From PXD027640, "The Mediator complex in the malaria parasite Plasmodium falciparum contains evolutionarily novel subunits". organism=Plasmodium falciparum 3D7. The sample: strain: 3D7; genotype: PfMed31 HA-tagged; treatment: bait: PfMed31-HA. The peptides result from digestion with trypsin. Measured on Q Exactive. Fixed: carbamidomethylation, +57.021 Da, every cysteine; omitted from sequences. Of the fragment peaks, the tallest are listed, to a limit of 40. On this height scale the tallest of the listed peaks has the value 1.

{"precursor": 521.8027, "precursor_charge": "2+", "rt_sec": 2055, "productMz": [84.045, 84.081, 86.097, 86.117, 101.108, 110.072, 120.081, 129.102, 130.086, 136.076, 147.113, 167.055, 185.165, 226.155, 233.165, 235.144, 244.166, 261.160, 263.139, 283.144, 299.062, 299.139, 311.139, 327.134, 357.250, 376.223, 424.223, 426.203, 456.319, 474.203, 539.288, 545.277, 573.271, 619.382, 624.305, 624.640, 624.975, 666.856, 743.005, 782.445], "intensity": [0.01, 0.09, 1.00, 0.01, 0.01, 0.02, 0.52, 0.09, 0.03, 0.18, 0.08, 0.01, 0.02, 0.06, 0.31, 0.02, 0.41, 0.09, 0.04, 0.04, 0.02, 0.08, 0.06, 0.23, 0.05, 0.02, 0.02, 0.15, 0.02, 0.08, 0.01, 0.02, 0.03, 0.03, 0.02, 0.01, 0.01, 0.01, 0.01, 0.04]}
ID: IFYYVIPK
Match confidence: 99%
Formula: C55H79N9O11
Monoisotopic mass: 1041.5899 Da
Bonds covered: 6 of 7
Protein's organism: Plasmodium falciparum
Annotation:
147.113,y1 +K
244.166,y2 +P
357.250,y3 +I
456.319,y4 +V
619.382,y5 +Y
782.445,y6 +Y
261.160,b2 +IF
424.223,b3 +Y
129.102,y1-H2O
130.086,y1-NH3
226.155,y2-H2O
233.165,a2
235.144,internal-YV-CO
263.139,internal-YV
283.144,internal-FY-CO
299.139,internal-YY-CO
311.139,internal-FY
327.134,internal-YY
376.223,internal-YVI
426.203,internal-YYV
474.203,internal-FYY
539.288,internal-YYVI
573.271,internal-FYYV
84.081,immonium K-NH3
86.097,immonium L/I
101.108,immonium K
120.081,immonium F
136.076,immonium Y